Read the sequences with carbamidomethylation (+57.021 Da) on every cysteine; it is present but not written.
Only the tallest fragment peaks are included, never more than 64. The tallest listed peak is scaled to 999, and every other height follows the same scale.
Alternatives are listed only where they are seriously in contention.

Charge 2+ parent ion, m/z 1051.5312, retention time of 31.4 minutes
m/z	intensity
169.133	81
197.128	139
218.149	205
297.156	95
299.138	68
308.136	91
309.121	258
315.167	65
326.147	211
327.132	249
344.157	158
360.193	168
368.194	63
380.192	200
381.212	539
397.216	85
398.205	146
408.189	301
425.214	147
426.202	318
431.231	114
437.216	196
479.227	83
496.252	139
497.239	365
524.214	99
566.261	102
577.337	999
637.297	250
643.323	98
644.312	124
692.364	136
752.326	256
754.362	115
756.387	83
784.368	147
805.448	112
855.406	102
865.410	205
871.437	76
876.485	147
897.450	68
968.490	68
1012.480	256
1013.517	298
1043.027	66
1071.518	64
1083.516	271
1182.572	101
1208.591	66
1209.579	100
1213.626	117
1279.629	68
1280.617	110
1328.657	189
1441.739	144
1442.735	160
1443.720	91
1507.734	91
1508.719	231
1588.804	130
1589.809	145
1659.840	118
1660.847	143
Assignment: QGGTVAFIDAEHALDPVYAK (very strong)
Mods: none
Theoretical neutral mass: 2101.0480 Da
Precursor mass error: -0.1 ppm
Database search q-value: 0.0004
Taxon: Fusobacterium nucleatum
Neutral mass: 2101.048 Da
Peak annotations: 218.15: y2 +AK, 381.21: y3 +Y, 577.34: y5 +PV, 692.36: y6 +D, 805.45: y7 +L, 876.49: y8 +A, 1213.63: y11 +AEH, 1328.66: y12 +D, 1441.74: y13 +I, 1588.80: y14 +F, 1659.84: y15 +A, 344.16: b4, 326.15: b4-H2O, 327.13: b4-NH3, 425.21: b5-H2O, 426.20: b5-NH3, 496.25: b6-H2O, 497.24: b6-NH3, 643.32: b7-H2O, 644.31: b7-NH3, 871.44: b9-H2O, 1071.52: b11-H2O, 1507.73: b15-H2O, 1508.72: b15-NH3, 754.36: b15-H2O++, 1043.03: precursor-NH3++, 169.13: internal-PV-CO, 197.13: internal-PV, 315.17: internal-GGTV, 360.19: internal-PVY, 431.23: internal-PVYA, 437.22: internal-HALD, 1442.74: y13 M+1, 1589.81: y14 M+1, 1660.85: y15 M+1

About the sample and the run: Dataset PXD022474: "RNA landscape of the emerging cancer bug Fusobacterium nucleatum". The origin of the sample is Fusobacterium nucleatum subsp. nucleatum ATCC 23726. Conditions of this sample: strain: ATCC 23726. Proteins were proteolysed with trypsin. Tandem mass spectra were obtained on Orbitrap Fusion by means of HCD fragmentation.